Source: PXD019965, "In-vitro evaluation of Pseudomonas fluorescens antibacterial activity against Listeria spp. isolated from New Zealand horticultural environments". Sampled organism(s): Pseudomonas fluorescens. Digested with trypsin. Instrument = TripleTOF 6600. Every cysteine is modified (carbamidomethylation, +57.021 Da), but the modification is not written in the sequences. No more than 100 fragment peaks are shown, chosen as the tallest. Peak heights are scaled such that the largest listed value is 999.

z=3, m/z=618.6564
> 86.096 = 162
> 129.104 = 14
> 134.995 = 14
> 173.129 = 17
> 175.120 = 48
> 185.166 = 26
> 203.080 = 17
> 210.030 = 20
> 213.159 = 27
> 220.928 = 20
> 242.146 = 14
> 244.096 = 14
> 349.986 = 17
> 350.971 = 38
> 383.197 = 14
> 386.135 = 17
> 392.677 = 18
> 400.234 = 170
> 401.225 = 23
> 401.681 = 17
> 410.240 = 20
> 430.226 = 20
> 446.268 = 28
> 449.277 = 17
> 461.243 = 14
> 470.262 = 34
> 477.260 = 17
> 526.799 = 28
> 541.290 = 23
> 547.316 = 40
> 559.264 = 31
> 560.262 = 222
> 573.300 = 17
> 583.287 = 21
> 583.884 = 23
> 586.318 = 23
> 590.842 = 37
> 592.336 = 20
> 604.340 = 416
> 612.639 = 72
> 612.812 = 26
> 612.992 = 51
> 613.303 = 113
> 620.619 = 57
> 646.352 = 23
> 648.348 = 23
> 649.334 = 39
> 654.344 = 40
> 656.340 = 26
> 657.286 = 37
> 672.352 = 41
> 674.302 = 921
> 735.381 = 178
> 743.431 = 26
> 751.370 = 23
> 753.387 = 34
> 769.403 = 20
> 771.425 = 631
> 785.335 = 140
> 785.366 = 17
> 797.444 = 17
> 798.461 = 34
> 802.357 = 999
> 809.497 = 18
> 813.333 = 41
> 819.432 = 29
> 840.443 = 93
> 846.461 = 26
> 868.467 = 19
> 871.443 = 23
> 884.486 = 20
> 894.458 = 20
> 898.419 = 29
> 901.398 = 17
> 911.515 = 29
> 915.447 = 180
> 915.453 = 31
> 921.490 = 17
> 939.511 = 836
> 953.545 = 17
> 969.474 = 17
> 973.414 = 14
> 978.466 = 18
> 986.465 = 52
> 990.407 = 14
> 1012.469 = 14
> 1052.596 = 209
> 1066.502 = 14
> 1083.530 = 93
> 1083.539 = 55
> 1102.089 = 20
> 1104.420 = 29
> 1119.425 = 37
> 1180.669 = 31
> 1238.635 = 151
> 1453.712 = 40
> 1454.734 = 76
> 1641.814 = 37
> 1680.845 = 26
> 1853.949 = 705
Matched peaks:
175.12: y1 +R
400.23: y3 +PQ
560.26: y4 +C
674.30: y5 +N
802.36: y6 +Q
401.68: y6^2+
915.45: y7 +L
986.47: y8 +A
1083.54: y9 +P
1641.81: y14
213.16: b2 +IV
672.35: b6
771.43: b7 +V
868.47: b8 +P
939.51: b9 +A
470.26: b9^2+
1052.60: b10 +L
526.80: b10^2+
1180.67: b11 +Q
590.84: b11^2+
1454.73: b13 +NC
383.20: y3-NH3
657.29: y5-NH3
785.34: y6-NH3
898.42: y7-NH3
969.47: y8-NH3
1066.50: y9-NH3
583.29: y10-NH3^2+
654.34: b6-H2O
921.49: b9-H2O
185.17: a2
743.43: a7
911.52: a9
612.99: precursor-NH3^3+
1853.95: precursor
410.24: PALQ internal
86.10: immonium L/I
Ranked matches:
- IVEKSDVPALQNCPQR [99%]
Explained intensity: 71%
Bonds covered: 10 of 15
Source protein: Small ribosomal subunit protein uS12 (rpsL, Q3K5Y3)
Precursor neutral mass: 1852.947 Da
Order taken from the database: I1-V2, E3-D6, P14-Q15
Probably mixed in: M[+15.9949]ALEGNDENEMGTTAVR, 3+, precursor 618.61. Ions: y5 547.32, y6 604.34, y7 735.38, y9 978.47, b10 1119.43